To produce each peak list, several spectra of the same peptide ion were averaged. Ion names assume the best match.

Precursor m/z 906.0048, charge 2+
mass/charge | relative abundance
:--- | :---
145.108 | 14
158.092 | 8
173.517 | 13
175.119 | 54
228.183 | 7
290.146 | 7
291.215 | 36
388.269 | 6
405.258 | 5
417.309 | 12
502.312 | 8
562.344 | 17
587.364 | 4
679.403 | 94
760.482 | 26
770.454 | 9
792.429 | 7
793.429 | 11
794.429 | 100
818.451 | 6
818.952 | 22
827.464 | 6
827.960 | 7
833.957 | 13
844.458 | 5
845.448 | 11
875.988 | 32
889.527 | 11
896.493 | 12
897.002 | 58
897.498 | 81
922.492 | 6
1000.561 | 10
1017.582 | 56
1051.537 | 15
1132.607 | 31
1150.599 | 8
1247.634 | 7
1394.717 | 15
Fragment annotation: 175.119 (y1 +R), 290.146 (y2 +D), 562.344 (y3 +K[iTRAQ4plex]), 760.482 (y5 +VV), 889.527 (y6 +E), 1017.582 (y7 +Q), 1132.607 (y8 +D), 1247.634 (y9 +D), 1394.717 (y10 +F), 417.309 (b1 +[iTRAQ4plex]-K[iTRAQ4plex]), 679.403 (b3 +FD), 794.429 (b4 +D), 922.492 (b5 +Q), 1051.537 (b6 +E), 1150.599 (b7 +V), 818.952 (b10(2+) +VK[iTRAQ4plex]D), 158.092 (y1-17), 1000.561 (y7-17), 897.002 (precursor-18(2+)), 897.498 (precursor-17(2+)), 145.108 (whole tag)
Ranked matches: {"[iTRAQ4plex]-K[iTRAQ4plex]FDDQEVVK[iTRAQ4plex]DR": "99%"}
Modifications: an iTRAQ 4-plex tag on the N-terminus, an iTRAQ 4-plex tag on K1 and an iTRAQ 4-plex tag on K9
Elemental formula: C71[13C]9H131N20[15N]3O24
Theoretical neutral mass: 1809.9950 Da
Cleavages seen: 10 of 10

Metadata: Sample source (organism): Plasmodium falciparum. Note that fragmentation was by HCD.